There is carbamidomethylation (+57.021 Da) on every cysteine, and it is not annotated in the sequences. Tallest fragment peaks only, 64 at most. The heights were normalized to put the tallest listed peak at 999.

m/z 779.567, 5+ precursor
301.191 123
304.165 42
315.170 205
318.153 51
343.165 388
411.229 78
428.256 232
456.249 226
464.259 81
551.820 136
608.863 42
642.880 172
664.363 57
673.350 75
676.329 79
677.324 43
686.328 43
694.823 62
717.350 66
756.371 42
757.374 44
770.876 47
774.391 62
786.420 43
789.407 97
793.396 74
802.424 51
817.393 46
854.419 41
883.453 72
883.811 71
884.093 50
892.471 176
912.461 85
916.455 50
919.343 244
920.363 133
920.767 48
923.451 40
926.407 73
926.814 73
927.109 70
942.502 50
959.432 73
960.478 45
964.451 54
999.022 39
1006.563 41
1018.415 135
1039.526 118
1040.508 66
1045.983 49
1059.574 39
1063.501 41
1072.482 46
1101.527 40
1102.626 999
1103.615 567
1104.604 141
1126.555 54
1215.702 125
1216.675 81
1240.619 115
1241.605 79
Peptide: RDDSNESDVVESLDEIYHTGTFAQIHEMQDLGDK
Confidence: uncertain, 60%
Interpreted peaks: y9 at 1072.482 | y17 2+ at 964.451 | y18 2+ at 1045.983 | y22 3+ at 854.419 | b8 at 919.343 | b9 at 1018.415 | y13-H2O 2+ at 757.374

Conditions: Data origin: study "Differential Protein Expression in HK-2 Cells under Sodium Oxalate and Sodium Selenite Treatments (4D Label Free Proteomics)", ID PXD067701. The sample was taken from Homo sapiens. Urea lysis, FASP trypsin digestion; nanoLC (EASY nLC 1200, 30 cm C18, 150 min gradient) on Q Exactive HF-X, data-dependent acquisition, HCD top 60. Experimental condition: strain: HK-2; material: cells. enzyme=trypsin. Fragmentation | HCD.